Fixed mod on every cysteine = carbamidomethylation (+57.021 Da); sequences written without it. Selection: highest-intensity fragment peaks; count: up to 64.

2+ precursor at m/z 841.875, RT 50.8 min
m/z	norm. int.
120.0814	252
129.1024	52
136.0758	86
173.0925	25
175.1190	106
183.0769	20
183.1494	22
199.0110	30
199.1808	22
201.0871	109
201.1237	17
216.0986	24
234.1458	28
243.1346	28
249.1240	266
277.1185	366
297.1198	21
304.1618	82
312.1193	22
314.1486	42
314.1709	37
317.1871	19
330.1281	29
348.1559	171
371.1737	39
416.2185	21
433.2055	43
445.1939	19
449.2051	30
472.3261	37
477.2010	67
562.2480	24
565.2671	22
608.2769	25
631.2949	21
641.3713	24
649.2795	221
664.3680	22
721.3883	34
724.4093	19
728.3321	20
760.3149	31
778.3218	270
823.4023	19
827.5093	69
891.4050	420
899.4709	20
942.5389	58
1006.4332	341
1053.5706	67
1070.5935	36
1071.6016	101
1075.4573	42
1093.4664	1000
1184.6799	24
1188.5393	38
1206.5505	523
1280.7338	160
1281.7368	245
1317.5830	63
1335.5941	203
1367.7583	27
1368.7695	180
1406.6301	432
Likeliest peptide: FEAELSDIESEEER
Confidence: 50%
Lower-ranked matches: FEAELSDLESEEER - 50%
The I/L forms fit the peaks equally well.
Explained peaks (first sequence):
175.12	y1
304.16	y2
433.21	y3
562.25	y4
649.28	y5
778.32	y6
891.41	y7
1006.43	y8
1093.47	y9
1206.55	y10
1335.59	y11
1406.63	y12
277.12	b2
348.16	b3
477.20	b4
760.31	y6-H2O
1075.46	y9-H2O
1188.54	y10-H2O
1317.58	y11-H2O
249.12	a2
449.21	a4
173.09	internal EA-CO
183.08	internal EA-H2O
201.09	internal EA
201.12	internal LS
243.13	internal EL
312.12	internal EAE-H2O
314.17	internal AEL
330.13	internal EAE
445.19	internal ELSD
120.08	imm. F
Looks chimeric with: NAQSPIQDNQIALIR, 2+, precursor 840.96. Ions: b3 314.15, y4 472.33, y7 827.51, y8 942.54, y9 1070.59, y11 1280.73, y12 1367.76

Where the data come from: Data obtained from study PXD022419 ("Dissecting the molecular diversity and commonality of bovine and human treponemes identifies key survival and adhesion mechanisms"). Sample details: organism: Treponema phagedenis; material: cell pellet. The protease used was trypsin. Analysis was carried out on Q Exactive.